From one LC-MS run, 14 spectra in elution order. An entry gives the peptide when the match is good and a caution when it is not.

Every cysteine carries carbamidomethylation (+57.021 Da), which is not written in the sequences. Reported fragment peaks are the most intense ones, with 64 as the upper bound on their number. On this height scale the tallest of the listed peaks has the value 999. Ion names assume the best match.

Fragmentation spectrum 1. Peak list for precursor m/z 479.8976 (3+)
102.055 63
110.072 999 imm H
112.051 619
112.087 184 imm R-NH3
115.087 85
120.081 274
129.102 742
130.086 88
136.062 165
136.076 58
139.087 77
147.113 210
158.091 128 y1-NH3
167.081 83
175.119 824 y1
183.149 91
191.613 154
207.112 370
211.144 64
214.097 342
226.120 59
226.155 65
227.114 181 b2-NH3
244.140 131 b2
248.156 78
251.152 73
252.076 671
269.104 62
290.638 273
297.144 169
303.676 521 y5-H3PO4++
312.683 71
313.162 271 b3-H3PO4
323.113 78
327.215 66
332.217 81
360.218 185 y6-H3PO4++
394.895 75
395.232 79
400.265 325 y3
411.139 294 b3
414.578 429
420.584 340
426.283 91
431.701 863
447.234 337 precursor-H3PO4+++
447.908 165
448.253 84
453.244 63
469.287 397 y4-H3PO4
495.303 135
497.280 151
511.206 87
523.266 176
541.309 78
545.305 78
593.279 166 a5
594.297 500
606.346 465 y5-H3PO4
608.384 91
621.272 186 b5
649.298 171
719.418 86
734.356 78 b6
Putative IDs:
#1 SRS[Phospho]PIIHS[Phospho]PKR (prob. 0.99)

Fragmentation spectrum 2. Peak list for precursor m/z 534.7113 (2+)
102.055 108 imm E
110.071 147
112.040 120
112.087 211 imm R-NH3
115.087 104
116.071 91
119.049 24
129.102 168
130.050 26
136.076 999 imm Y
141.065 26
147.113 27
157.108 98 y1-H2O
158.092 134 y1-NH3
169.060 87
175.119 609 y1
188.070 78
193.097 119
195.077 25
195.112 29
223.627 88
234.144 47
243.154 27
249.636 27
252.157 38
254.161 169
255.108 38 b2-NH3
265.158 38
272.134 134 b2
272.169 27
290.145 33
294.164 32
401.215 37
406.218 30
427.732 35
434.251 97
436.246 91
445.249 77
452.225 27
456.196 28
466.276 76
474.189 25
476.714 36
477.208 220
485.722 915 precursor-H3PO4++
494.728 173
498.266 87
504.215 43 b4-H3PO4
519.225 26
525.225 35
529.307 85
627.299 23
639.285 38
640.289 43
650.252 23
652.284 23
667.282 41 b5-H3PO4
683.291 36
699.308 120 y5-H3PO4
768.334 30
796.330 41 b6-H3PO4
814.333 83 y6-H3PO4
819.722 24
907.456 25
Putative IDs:
#1 RDYS[Phospho]YER (prob. 0.65)
#2 another sequence or form (prob. 0.35)

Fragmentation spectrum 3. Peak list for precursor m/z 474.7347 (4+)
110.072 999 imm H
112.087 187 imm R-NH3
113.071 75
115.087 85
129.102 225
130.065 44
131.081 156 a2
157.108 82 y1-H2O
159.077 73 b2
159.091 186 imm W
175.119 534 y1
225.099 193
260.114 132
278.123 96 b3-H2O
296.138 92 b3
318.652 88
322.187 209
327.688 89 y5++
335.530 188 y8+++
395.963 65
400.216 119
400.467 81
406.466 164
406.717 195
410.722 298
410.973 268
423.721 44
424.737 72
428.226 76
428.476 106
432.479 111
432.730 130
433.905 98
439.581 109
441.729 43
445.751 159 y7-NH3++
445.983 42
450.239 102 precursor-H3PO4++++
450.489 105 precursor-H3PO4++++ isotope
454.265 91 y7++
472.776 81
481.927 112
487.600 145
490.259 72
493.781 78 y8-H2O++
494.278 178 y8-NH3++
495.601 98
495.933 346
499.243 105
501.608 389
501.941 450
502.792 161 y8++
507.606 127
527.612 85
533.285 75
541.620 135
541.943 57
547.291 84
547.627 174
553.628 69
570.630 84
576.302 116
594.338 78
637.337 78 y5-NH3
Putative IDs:
#1 ASHWSRS[Phospho]PPRPPRER (prob. 0.65)
#2 ASHWS[Phospho]RSPPRPPRER (prob. 0.20)
#3 another sequence or form (prob. 0.15)
Same sequence; the site is what is uncertain.

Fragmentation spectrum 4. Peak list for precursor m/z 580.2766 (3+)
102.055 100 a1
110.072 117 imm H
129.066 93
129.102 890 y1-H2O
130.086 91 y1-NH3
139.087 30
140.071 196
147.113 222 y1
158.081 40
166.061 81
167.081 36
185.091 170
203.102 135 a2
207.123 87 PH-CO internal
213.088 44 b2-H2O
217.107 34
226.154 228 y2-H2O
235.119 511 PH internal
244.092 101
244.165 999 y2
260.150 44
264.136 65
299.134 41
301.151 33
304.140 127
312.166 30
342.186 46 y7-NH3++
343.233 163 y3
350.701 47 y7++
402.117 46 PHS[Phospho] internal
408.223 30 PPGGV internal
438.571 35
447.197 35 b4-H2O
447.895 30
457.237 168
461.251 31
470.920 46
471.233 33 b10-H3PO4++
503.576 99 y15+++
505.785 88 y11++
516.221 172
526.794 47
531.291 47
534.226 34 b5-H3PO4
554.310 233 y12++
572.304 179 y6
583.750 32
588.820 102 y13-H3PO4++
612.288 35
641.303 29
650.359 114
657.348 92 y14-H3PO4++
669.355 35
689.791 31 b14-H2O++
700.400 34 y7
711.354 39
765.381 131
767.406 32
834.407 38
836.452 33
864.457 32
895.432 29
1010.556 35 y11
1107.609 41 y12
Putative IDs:
#1 ETPHS[Phospho]PPGGVKGGDVPK (prob. 0.98)

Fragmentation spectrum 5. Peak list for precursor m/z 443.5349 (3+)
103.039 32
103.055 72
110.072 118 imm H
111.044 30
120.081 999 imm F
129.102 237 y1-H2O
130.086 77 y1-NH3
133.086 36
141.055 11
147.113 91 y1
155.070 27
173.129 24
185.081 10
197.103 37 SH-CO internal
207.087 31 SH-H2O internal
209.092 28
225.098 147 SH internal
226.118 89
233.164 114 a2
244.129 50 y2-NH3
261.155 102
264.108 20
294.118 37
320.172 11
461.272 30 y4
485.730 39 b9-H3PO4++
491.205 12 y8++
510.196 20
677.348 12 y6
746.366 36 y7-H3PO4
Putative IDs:
#1 FLSHS[Phospho]TDSLNK (prob. 0.80)
#2 FLS[Phospho]HSTDSLNK (prob. 0.10)
#3 FLSHST[Phospho]DSLNK (prob. 0.05)
Same sequence; the site is what is uncertain.

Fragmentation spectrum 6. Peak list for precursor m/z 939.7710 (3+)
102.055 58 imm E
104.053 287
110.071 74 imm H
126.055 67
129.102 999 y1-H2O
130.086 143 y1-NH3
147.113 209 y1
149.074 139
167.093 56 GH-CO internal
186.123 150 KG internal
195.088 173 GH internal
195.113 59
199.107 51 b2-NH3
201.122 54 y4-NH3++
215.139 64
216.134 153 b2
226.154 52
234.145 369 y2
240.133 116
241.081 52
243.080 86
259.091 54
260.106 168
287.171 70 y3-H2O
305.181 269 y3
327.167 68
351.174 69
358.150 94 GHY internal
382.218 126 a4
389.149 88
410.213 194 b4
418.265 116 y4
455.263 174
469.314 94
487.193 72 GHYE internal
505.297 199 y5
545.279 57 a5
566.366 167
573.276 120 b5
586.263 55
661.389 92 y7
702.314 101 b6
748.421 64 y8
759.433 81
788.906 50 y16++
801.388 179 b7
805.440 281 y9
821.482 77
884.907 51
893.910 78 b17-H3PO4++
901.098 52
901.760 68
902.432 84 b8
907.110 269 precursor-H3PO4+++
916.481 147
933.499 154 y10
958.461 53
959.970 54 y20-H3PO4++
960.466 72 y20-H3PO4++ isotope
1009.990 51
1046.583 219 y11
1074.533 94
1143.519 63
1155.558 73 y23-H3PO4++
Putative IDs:
#1 SKGHYEVTGS[Phospho]DDETGKLQGSGVSLASK (prob. 0.75)
#2 SKGHYEVTGSDDET[Phospho]GKLQGSGVSLASK (prob. 0.15)
#3 SKGHYEVT[Phospho]GSDDETGKLQGSGVSLASK (prob. 0.10)
Same sequence; the site is what is uncertain.

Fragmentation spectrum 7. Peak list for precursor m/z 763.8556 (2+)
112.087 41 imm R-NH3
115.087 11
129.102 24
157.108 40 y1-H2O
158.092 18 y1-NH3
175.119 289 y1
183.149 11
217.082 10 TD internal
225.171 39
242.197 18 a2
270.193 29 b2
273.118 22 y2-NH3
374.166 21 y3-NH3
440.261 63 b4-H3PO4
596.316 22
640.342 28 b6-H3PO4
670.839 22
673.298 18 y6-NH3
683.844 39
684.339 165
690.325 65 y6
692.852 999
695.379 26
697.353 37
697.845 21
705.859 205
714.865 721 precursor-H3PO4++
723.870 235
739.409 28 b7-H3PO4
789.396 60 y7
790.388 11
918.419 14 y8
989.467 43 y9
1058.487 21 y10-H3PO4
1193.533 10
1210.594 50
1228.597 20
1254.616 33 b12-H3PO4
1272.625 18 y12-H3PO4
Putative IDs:
#1 RLTS[Phospho]AEVPMATDR (prob. 0.90)
#2 RLT[Phospho]SAEVPMATDR (prob. 0.10)
Same sequence; the site is what is uncertain.

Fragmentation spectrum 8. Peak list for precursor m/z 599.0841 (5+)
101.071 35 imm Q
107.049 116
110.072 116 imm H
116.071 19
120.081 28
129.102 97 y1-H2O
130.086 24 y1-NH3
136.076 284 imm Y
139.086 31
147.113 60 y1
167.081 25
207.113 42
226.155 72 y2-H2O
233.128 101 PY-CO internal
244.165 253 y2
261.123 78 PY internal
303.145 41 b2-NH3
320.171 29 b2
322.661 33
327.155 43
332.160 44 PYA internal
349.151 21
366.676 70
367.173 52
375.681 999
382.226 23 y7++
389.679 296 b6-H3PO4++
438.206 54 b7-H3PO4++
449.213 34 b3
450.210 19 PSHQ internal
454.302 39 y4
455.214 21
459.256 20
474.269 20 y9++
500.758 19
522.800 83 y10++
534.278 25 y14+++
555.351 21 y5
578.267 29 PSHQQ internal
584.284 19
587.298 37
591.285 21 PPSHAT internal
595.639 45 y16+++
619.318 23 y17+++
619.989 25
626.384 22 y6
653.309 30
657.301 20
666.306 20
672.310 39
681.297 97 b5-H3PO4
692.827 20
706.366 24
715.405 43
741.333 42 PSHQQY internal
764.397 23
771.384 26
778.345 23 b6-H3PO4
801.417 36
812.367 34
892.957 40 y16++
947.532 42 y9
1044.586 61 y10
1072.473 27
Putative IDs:
#1 YREYS[Phospho]PPYAPSHQQYPPSHATPLPK (prob. 0.99)

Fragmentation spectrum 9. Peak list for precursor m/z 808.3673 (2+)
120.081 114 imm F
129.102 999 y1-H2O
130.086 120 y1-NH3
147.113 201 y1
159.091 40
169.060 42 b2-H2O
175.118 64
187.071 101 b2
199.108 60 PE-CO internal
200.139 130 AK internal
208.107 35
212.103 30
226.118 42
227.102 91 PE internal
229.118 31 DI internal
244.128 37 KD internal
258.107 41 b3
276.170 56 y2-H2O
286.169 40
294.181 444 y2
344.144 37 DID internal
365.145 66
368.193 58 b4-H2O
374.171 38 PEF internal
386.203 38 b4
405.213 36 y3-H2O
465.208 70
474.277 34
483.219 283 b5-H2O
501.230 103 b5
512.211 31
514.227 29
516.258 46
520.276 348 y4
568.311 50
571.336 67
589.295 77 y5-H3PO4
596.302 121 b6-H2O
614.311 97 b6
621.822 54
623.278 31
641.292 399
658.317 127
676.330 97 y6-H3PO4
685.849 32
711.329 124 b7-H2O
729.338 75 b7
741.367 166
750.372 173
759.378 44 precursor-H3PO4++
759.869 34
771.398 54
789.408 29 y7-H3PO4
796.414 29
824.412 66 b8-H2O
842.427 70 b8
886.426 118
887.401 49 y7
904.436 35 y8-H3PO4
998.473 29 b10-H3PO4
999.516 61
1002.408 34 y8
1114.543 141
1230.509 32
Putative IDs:
#1 EGAKDIDISS[Phospho]PEFK (prob. 0.95)

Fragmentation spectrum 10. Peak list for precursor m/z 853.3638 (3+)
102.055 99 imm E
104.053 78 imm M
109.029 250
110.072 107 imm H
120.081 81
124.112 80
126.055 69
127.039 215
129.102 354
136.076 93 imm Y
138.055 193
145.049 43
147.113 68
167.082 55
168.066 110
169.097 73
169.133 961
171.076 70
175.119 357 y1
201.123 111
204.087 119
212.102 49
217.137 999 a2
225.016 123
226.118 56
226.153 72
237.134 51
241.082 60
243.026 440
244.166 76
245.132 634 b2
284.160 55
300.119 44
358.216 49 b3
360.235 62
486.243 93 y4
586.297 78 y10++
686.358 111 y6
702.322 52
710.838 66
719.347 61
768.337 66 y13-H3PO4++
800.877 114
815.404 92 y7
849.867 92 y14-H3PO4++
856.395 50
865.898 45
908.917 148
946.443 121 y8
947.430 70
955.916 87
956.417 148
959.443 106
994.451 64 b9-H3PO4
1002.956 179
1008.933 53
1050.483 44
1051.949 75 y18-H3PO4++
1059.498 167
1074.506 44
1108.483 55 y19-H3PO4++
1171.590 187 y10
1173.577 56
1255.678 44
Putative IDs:
#1 LMLSTSEYS[Phospho]QS[Phospho]PKMESLSSHR (prob. 0.95)

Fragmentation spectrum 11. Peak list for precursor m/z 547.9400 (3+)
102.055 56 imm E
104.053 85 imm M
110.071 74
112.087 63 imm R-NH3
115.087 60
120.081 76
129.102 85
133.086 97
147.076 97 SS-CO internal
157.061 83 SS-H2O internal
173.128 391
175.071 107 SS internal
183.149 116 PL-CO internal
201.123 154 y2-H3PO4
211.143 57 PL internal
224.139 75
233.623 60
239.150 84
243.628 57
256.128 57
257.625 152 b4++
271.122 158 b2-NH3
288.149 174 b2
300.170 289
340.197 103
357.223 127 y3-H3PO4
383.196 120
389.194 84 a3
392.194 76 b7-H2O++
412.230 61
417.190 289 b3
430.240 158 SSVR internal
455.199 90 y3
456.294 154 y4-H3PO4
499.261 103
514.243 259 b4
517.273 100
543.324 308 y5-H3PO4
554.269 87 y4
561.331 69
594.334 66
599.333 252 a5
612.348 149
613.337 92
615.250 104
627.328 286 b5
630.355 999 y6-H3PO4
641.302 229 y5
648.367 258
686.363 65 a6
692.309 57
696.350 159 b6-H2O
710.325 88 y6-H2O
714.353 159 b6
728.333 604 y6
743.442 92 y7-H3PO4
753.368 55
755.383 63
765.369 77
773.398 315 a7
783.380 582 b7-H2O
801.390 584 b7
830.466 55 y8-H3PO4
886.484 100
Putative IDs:
#1 MREPLSSISSVRS[Phospho]I (prob. 0.99)

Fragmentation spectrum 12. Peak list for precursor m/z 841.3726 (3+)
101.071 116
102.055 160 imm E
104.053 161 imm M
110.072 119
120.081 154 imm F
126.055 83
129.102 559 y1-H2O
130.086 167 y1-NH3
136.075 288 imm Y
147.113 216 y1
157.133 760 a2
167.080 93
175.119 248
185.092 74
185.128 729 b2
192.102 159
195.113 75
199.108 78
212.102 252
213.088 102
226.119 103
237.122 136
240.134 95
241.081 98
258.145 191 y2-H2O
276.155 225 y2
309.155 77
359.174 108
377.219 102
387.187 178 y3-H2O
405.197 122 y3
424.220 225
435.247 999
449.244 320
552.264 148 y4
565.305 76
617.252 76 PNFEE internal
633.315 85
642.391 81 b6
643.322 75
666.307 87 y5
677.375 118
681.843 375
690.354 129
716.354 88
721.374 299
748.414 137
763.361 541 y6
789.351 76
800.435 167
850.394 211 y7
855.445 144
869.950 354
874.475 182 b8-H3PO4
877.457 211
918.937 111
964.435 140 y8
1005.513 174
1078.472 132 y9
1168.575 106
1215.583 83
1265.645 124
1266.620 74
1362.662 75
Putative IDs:
#1 LALSTRYS[Phospho]PDEMNNSPNFEEK (prob. 0.98)

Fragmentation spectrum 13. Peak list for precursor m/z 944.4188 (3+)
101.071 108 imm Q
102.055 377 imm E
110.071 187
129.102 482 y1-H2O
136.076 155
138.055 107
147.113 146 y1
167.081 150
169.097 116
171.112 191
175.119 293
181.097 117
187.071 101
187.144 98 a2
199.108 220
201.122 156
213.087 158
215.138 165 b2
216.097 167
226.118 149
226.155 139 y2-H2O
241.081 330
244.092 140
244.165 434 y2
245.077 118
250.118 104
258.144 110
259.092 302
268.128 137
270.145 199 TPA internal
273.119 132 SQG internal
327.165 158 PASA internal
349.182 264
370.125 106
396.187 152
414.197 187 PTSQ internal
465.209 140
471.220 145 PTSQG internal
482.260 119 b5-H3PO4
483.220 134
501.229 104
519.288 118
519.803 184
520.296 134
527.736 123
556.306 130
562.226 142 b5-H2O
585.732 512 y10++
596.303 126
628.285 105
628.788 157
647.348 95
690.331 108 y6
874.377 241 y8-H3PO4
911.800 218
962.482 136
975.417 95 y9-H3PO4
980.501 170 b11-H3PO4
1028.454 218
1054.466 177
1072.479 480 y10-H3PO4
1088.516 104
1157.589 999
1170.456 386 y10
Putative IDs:
#1 TLS[Phospho]PTPASATAPTSQGIPTS[Phospho]DEESTPK (prob. 0.40)
#2 TLSPT[Phospho]PASATAPTSQGIPTS[Phospho]DEESTPK (prob. 0.15)
#3 TLS[Phospho]PTPASATAPTSQGIPTSDEEST[Phospho]PK (prob. 0.10)
#4 TLS[Phospho]PTPASATAPTSQGIPTSDEES[Phospho]TPK (prob. 0.05)
#5 another sequence or form (prob. 0.30)
Same sequence; the site is what is uncertain.

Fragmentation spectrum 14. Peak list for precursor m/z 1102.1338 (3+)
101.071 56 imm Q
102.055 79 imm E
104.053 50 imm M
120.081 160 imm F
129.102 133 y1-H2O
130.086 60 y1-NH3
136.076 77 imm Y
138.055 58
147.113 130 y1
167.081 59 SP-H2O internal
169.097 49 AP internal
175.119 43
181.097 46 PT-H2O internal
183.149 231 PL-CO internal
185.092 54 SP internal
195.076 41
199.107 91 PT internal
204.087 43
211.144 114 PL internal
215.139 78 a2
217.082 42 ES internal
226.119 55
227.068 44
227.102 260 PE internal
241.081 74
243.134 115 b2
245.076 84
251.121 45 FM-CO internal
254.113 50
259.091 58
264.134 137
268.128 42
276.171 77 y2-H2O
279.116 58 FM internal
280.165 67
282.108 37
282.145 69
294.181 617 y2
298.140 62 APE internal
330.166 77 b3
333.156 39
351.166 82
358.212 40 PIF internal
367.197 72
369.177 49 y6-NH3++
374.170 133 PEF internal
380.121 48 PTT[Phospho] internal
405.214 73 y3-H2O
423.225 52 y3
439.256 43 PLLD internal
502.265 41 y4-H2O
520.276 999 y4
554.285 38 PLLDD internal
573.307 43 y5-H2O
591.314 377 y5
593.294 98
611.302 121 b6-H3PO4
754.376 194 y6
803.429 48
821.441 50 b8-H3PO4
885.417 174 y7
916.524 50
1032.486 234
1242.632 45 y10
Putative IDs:
#1 LESPTT[Phospho]PLLDDMDGSQDS[Phospho]PIFMYAPEFK (prob. 0.45)
#2 LESPT[Phospho]TPLLDDMDGSQDS[Phospho]PIFMYAPEFK (prob. 0.15)
#3 LESPTTPLLDDMDGS[Phospho]QDS[Phospho]PIFMYAPEFK (prob. 0.10)
#4 LESPTT[Phospho]PLLDDMDGS[Phospho]QDSPIFMYAPEFK (prob. 0.10)
#5 another sequence or form (prob. 0.20)
Same sequence; the site is what is uncertain.

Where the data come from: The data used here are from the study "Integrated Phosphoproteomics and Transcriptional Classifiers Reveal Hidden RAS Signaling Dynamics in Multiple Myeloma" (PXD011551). Organism: Homo sapiens. Cells lysed in guanidine HCl, trypsin digested, desalted on C18, phosphopeptides enriched by Fe3+-IMAC; nanoLC 3.5 h gradient on C18, Q Exactive Plus, data-dependent HCD, label-free. Conditions of this sample: health: multiple myeloma; strain: AMO-1; extract: phosphopeptide enrichment (Fe3+-IMAC). The proteins had been digested by trypsin. The mass spectrometer used was Q Exactive Plus, with HCD as the fragmentation method.